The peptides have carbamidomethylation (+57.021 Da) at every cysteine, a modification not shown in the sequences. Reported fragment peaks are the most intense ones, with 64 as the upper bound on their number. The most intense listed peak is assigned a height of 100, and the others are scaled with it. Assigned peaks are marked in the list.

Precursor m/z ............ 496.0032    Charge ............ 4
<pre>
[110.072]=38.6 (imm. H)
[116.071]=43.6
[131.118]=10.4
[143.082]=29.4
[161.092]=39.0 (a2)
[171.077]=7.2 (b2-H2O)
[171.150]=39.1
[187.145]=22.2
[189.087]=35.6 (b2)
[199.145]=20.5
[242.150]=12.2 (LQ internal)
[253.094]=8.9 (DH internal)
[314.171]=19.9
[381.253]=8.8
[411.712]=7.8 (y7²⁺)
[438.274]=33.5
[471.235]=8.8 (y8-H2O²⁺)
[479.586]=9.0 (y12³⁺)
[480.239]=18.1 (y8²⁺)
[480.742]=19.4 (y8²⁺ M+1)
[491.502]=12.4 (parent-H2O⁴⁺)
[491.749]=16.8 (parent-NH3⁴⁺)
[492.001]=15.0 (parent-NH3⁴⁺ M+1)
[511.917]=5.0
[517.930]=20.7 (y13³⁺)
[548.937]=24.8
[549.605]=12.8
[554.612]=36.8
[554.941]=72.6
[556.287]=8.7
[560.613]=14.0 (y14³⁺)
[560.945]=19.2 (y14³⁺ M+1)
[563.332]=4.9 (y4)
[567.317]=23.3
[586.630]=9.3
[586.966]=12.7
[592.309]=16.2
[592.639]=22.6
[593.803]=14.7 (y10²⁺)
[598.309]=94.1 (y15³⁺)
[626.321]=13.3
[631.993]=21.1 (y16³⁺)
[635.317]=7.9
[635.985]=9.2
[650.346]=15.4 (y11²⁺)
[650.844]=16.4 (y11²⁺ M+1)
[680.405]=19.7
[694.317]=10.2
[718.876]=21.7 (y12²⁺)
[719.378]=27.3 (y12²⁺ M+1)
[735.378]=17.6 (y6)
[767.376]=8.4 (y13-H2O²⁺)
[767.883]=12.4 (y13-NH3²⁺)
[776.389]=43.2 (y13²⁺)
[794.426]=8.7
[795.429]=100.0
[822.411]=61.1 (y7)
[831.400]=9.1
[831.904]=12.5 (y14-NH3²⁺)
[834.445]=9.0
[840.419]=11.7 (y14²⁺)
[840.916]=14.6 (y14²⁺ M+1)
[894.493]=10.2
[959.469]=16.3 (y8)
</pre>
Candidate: STLQDHLNIHSGDRPYK - 99%
Formula: C85H133N27O28
Theoretical neutral mass: 1979.9813 Da
Error: +1.2 ppm
Share of listed intensity explained: 52%
Bonds covered: 11 of 16
Protein: Zinc finger and BTB domain-containing protein 6 (ZBTB6, Q15916)
Organism: Homo sapiens

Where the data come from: Sample organism: Homo sapiens. Peptides were generated by digestion with trypsin. Fragmentation mode: HCD.